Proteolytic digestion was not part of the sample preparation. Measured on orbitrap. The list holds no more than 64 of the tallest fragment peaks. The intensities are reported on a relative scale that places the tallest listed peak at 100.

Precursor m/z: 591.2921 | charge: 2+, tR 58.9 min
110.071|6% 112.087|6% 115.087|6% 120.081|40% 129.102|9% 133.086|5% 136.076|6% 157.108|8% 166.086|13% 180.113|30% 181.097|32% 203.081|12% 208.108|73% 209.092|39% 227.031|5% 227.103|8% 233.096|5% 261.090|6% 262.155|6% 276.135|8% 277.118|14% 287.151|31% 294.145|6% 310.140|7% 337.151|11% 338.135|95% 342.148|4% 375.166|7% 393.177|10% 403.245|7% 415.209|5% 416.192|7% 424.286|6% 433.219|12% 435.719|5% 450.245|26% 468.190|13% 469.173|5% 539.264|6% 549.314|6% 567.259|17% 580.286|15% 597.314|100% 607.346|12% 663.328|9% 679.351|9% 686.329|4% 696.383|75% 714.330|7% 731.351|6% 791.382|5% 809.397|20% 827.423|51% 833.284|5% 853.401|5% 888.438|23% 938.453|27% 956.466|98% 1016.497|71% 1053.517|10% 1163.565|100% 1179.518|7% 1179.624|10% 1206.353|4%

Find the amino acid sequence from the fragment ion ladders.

The precursor is at m/z 591.2921, its charge is 2+, and its neutral mass is 1180.570 Da.

y series read C-terminus first; origin at water plus a proton (19.018):
y1 166.086: +147.068 = F
y2 294.145: +128.059 = Q
y3 450.245: +156.100 = R
y4 597.314: +147.069 = F
y5 696.383: +99.069 = V
y6 827.423: +131.040 = M
y7 956.466: +129.043 = E
y8 1053.517: +97.051 = P
Gap from the last y ion to MH+: 128.06 = Q

Here is the b series, read from the N-terminus and starting from a proton (1.007):
b ion 888.438: +887.431 = a gap that this step does not resolve
b ion 1016.497: +128.059 = Q
How far from the last b ion to MH+ minus water? 147.07 = F

Matched peptide: QPEMVFRQF. Calculated mass: 1180.570 Da.

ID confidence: high, 99%
Identified fragments: y1 = 166.086, y2 = 294.145, y3 = 450.245, y4 = 597.314, y5 = 696.383, y6 = 827.423, y7 = 956.466, y8 = 1053.517, b7 = 888.438, b8 = 1016.497, y2-18 = 276.135, y2-17 = 277.118, y3-17 = 433.219, y4-17 = 580.286, y5-17 = 679.351, y7-18 = 938.453, b2-18 = 208.108, b2-17 = 209.092, b3-18 = 337.151, b3-17 = 338.135, b4-18 = 468.190, b4-17 = 469.173, b5-18 = 567.259, b6-18 = 714.330, b7-18^2 = 435.719, internal PE = 227.103, internal EM-28 = 233.096, internal EM = 261.090, internal VFR = 403.245, imm. R-17 = 112.087, imm. F = 120.081